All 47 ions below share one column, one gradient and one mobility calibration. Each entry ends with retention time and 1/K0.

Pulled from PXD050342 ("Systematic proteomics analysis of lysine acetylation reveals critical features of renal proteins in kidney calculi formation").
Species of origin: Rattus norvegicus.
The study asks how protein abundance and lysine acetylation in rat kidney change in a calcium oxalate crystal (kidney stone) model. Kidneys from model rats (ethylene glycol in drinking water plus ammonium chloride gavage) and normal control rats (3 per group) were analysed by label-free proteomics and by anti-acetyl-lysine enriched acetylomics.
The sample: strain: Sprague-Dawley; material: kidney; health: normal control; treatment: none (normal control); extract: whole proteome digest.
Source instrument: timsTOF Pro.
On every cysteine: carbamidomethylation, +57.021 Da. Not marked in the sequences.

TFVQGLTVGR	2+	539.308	42.8	0.897
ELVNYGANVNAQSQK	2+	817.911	25.9	1.063
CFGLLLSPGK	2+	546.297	62.1	0.885
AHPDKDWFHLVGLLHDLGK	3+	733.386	74.9	1.005
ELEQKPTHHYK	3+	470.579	6.4	0.794
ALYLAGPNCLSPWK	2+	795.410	69.9	1.077
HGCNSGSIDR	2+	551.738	6.3	0.900
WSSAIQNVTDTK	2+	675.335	33.7	0.982
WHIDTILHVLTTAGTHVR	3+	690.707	77.2	0.971
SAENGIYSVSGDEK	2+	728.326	24.7	1.009
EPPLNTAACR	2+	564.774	14.8	0.884
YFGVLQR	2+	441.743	38.2	0.830
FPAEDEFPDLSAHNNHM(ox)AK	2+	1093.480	41.9	1.212
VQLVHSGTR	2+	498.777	8.9	0.881
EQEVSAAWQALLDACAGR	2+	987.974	79.0	1.181
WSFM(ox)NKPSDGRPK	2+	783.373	15.8	1.048
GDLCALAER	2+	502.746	27.4	0.854
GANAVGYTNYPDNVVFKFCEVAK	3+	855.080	67.9	0.983
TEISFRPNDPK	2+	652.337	22.1	0.961
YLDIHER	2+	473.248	15.6	0.850
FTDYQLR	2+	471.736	29.9	0.854
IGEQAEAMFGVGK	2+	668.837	49.2	0.972
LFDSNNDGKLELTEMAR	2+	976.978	52.2	1.179
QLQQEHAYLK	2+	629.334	13.0	0.978
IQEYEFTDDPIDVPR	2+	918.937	61.2	1.142
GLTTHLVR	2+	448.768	16.3	0.859
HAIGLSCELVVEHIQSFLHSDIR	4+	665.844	78.9	0.959
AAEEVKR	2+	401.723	5.7	0.772
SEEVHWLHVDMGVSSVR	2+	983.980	52.1	1.214
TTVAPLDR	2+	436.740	17.5	0.796
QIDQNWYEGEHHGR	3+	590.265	17.6	0.864
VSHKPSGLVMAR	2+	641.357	10.7	0.997
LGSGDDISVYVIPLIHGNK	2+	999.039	77.5	1.220
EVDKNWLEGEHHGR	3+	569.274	14.6	0.870
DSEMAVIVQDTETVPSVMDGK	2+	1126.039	77.0	1.261
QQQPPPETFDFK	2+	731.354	40.3	1.043
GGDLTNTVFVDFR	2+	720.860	68.2	1.018
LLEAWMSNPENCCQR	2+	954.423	52.5	1.151
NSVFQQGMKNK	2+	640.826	12.6	0.992
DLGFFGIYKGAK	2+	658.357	63.5	1.003
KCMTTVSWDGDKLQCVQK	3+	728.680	32.4	0.931
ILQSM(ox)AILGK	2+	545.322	51.7	0.927
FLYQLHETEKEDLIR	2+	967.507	43.9	1.217
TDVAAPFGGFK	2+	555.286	49.6	0.874
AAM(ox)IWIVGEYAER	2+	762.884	65.5	1.052
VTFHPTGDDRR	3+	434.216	8.8	0.764
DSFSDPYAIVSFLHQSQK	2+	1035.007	79.0	1.258